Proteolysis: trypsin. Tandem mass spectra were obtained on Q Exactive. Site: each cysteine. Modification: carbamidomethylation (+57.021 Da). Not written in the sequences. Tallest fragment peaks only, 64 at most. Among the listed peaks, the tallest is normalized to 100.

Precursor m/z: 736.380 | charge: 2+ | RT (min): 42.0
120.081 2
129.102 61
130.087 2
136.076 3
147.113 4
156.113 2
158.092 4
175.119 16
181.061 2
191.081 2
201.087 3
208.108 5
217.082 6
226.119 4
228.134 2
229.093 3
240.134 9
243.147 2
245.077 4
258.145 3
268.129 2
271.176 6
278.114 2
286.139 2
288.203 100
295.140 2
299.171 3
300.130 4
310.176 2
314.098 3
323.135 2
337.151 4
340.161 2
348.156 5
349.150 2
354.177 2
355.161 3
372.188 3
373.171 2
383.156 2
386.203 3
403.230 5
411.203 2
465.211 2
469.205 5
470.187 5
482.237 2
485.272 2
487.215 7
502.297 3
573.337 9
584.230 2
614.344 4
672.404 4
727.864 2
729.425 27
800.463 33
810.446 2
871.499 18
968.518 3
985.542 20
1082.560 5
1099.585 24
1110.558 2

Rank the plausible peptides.
1. DEKNNAAGVAVDLR (99%)

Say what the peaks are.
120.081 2 ?
129.102 61 ?
130.087 2 ?
136.076 3 ?
147.113 4 ?
156.113 2 ?
158.092 4 y1-NH3+
175.119 16 y1+
181.061 2 ?
191.081 2 ?
201.087 3 ?
208.108 5 ?
217.082 6 a2+
226.119 4 ?
228.134 2 internal AGV
229.093 3 internal NN
240.134 9 internal EK-H2O
243.147 2 internal KN
245.077 4 b2+
258.145 3 internal EK
268.129 2 ?
271.176 6 y2-NH3+
278.114 2 ?
286.139 2 internal AVD
288.203 100 y2+
295.140 2 ?
299.171 3 internal AAGV
300.130 4 internal NNA
310.176 2 ?
314.098 3 ?
323.135 2 ?
337.151 4 ?
340.161 2 ?
348.156 5 ?
349.150 2 ?
354.177 2 internal EKN-H2O
355.161 3 b3-H2O+
372.188 3 internal EKN
373.171 2 b3+
383.156 2 ?
386.203 3 y3-NH3+
403.230 5 y3+
411.203 2 ?
465.211 2 ?
469.205 5 b4-H2O+
470.187 5 b4-NH3+
482.237 2 ?
485.272 2 y4-NH3+
487.215 7 b4+
502.297 3 y4+
573.337 9 y5+
584.230 2 b5-NH3+
614.344 4 y12++
672.404 4 y6+
727.864 2 parent-NH3++
729.425 27 y7+
800.463 33 y8+
810.446 2 ?
871.499 18 y9+
968.518 3 y10-NH3+
985.542 20 y10+
1082.560 5 y11-NH3+
1099.585 24 y11+
1110.558 2 ?

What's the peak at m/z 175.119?
Assignment for m/z 175.119: y1+, i.e. the last residue (R), charge 1+.

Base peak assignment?
The peak at m/z 288.203 belongs to y2+, i.e. the last 2 residues (LR), charge 1+.

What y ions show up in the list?
y1, y2, y3, y4, y5, y6, y7, y8, y9, y10, y11 and y12.

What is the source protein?
Outer membrane protein beta-barrel domain-containing protein (TDE_2673, Q73JA2), residues 61 to 74.